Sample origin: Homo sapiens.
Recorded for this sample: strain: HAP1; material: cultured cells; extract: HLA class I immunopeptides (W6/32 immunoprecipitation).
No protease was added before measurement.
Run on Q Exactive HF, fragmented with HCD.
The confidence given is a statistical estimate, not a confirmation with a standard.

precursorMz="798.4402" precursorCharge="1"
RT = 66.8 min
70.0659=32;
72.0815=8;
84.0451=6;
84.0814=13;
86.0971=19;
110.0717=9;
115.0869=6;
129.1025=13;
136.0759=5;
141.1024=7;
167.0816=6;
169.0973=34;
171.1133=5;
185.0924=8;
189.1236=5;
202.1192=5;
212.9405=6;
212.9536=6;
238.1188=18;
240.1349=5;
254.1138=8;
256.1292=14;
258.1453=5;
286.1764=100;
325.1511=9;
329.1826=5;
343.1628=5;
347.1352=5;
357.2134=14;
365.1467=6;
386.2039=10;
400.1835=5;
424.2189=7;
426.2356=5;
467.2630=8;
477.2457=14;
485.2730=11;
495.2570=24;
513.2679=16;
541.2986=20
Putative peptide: GLSPSAPAV
Probability correct: 75%
Also possible: ASVAPSPAV (confidence 25%)
Precursor neutral mass: 797.433 Da
Annotation for the leading candidate:
ion	m/z
immonium P	70.07
immonium V	72.08
immonium L/I	86.10
internal-AP-CO	141.10
internal-SP-H2O	167.08
internal-AP	169.10
b2	171.11
internal-SP	185.09
y2	189.12
internal-PSA-H2O	238.12
internal-APA	240.13
internal-PSA	256.13
b3	258.15
y3	286.18
internal-SPSA	343.16
y4	357.21
b5-H2O	424.22
y5-H2O	426.24
a6	485.27
b6-H2O	495.26
b6	513.27
y6	541.30